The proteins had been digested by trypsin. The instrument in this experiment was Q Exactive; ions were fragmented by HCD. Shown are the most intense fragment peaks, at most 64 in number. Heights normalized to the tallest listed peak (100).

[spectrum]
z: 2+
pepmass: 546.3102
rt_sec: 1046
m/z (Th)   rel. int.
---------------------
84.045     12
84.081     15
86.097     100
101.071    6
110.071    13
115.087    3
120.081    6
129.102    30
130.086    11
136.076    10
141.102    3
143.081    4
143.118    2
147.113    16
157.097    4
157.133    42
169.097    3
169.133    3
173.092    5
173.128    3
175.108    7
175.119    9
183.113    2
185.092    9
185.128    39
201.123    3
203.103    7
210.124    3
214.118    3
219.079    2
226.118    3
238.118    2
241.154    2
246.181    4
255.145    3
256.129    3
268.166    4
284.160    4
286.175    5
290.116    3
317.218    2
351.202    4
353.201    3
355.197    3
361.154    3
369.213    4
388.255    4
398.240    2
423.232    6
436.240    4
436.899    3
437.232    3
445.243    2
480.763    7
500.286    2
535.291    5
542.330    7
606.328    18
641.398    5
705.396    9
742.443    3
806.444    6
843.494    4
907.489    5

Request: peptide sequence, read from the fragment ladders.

Neutral precursor mass: 1090.606 Da, from m/z 546.3102 at charge 2+.

y ions: C-terminus first, starting mass water plus a proton (19.018):
y1 147.113: +128.095 = K
y2 246.181: +99.068 = V
y3 317.218: +71.037 = A
y4 388.255: +71.037 = A
y5 535.291: +147.036 = M(+15.99)
y6 606.328: +71.037 = A
y7 705.396: +99.068 = V
y8 806.444: +101.048 = T
y9 907.489: +101.045 = T
Step from the last y ion to MH+: 184.12 = possibly A + L/I

b-ion series, N-terminus onward, starting at 1.007 (a proton):
b2 185.128: +184.121 = possibly A + L/I
b3 286.175: +101.047 = T

These steps get as far as [184.121]TTVAM[+15.9949]AAVK, leaving the gaps open.

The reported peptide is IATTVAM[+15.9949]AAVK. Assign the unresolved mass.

184.121 = IA (calculated 184.121)
The whole peptide comes to 1090.606 Da, against 1090.606 measured.

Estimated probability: 0.99
Explained peaks:
Imm-K-NH3 84.08
Imm-L/I 86.10
internal-AA-CO 115.09
y1-H2O 129.10
y1-NH3 130.09
internal-AA 143.08
y1 147.11
a2 157.13
internal-AT 173.09
internal-TV-CO 173.13
internal-TT-CO 175.11
internal-TV-H2O 183.11
internal-TT-H2O 185.09
b2 185.13
internal-TV 201.12
internal-TT 203.10
internal-AM[+15.9949] 219.08
y2 246.18
b3-H2O 268.17
b3 286.18
internal-AM[+15.9949]A 290.12
y3 317.22
y7 2+ 353.20
internal-AM[+15.9949]AA 361.15
b4-H2O 369.21
y4 388.26
y9-H2O 2+ 445.24
y10-H2O 2+ 480.76
y5 535.29
y6-CH4SO 542.33
y6 606.33
y7-CH4SO 641.40
y7 705.40
y8-CH4SO 742.44
y8 806.44
y9-CH4SO 843.49
y9 907.49